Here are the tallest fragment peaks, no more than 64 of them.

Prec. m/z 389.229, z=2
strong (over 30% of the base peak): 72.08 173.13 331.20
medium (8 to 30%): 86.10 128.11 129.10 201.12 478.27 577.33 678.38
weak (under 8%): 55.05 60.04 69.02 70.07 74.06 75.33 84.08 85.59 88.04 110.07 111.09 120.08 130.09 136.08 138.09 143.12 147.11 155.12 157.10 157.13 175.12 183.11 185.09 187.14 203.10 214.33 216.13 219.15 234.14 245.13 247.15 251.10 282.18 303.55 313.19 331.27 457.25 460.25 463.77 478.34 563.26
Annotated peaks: 147.11 y1 +K; 234.14 y2 +S; 331.20 y3 +P; 478.27 y4 +F; 577.33 y5 +V; 678.38 y6 +T; 201.12 b2 +VT; 129.10 y1-H2O; 130.09 y1-NH3; 216.13 y2-H2O; 313.19 y3-H2O; 460.25 y4-H2O; 183.11 b2-H2O; 282.18 b3-H2O; 173.13 a2; 157.10 internal-PS-CO; 185.09 internal-PS; 219.15 internal-VF-CO; 245.13 internal-FP; 247.15 internal-VF; 60.04 Imm-S; 70.07 Imm-P; 72.08 Imm-V; 74.06 Imm-T; 84.08 Imm-K-NH3; 120.08 Imm-F
Hits:
1. VTVFPSK	99%
Chemical formula: C37H60N8O10
Calculated monoisotopic mass: 776.4432 Da
Intensity explained: 81%
Bond coverage: 6 of 6
Source protein: Integrin alpha-6 (ITGA6, E1BFQ6)
Taxon: Bos taurus
Stretches of unproven order: none

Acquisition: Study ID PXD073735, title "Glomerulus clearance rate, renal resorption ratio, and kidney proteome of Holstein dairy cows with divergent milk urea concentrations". Species sampled: Bos taurus. Conditions of this sample: strain: German Holstein; material: kidney cortex and medulla; medium: total mixed ration, 15% crude protein. Proteolysis: trypsin. Analysis was carried out on Q Exactive HF.